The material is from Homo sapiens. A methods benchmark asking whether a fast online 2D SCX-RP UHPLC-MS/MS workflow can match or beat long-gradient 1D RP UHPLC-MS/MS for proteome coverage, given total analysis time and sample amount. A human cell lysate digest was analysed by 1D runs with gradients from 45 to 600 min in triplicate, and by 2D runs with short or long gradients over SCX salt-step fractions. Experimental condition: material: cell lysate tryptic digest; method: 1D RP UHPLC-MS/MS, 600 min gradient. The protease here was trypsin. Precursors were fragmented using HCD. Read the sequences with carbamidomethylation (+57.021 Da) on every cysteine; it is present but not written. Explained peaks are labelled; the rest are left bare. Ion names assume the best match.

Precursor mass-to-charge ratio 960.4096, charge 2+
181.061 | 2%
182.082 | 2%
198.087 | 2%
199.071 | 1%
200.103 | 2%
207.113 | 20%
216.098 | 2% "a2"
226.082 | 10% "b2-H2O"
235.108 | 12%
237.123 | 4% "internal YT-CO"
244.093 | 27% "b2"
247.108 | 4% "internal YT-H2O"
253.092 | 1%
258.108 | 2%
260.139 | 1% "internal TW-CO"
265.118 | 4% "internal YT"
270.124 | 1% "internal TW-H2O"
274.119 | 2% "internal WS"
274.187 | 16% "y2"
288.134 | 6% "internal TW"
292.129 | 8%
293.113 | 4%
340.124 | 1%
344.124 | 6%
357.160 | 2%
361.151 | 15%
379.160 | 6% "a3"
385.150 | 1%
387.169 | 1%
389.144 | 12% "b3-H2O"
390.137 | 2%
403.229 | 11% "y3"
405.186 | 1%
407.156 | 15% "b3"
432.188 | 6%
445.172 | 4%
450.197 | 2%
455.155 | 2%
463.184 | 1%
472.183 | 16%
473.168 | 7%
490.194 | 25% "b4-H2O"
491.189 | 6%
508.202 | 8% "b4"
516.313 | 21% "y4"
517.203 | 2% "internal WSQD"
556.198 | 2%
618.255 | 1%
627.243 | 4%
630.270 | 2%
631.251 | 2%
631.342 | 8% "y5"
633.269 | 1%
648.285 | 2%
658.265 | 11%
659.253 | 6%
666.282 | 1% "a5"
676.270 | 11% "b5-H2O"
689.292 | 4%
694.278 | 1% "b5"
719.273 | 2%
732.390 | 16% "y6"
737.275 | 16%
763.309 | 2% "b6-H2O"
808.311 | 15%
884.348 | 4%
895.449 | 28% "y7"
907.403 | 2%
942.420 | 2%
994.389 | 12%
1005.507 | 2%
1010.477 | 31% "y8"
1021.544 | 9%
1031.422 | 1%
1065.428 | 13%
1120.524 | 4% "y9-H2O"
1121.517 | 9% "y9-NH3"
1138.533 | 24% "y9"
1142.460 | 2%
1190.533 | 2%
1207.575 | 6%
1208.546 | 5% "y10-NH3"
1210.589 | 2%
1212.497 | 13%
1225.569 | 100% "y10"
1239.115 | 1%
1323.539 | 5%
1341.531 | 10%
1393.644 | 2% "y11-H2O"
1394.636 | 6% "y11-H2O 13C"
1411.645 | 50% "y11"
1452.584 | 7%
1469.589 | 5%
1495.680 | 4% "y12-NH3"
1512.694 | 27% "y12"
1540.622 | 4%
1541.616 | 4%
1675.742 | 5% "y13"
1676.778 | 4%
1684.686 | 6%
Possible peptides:
#1 ENYTWSQDYTDLEVR at M+1 | 0.90
Modifications: none; Elemental formula: C84H119N21O31; Theoretical neutral mass: 1917.8381 Da; Matched intensity: 62%; Protein match: NudC domain-containing protein 3 (NUDCD3, Q8IVD9); Position in protein: 188-202; Organism: Homo sapiens; Measured neutral mass: 1918.805 Da (M+1 peak)